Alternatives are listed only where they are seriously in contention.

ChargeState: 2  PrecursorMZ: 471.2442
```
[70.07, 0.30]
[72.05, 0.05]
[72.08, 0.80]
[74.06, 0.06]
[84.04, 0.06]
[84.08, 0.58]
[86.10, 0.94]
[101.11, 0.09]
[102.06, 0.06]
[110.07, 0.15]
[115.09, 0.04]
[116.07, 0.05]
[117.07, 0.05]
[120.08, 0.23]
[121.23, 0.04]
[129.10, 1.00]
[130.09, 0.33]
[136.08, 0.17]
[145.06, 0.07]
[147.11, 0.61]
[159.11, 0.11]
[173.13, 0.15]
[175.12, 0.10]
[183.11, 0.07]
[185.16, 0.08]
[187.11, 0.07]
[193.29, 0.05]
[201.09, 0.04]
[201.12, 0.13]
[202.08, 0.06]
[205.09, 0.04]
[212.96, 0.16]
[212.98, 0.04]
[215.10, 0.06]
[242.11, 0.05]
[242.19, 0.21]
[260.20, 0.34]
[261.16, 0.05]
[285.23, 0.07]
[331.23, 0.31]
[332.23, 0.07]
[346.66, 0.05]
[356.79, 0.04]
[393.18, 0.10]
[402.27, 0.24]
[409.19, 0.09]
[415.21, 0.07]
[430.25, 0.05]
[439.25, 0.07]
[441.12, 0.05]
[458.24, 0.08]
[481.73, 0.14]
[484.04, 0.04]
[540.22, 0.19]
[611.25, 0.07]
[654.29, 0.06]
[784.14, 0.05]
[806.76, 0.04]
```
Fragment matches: 129.10 y1-H2O; 86.10 Imm-L/I; 147.11 y1; 84.08 Imm-K-NH3; 260.20 y2; 130.09 y1-NH3; 331.23 y3; 402.27 y4; 242.19 b2; 540.22 b4; 393.18 b3; 101.11 a1; 439.25 precursor-CH4SO++; 611.25 b5
Leading candidate: KLC(triox)M(ox)AALK - highly likely
Formula: C38H72N10O13S2
Calculated mass: 940.4722 Da
Precursor mass error: +1.8 ppm
Backbone bonds with an ion: 6 of 7
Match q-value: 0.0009
Precursor neutral mass: 940.474 Da
Order taken from the database: K1-L2

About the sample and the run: The material is from Bos taurus. Recorded for this sample: strain: German Holstein; material: kidney cortex and medulla; medium: total mixed ration, 15% crude protein. The digest was prepared with trypsin. Data were collected on Q Exactive HF.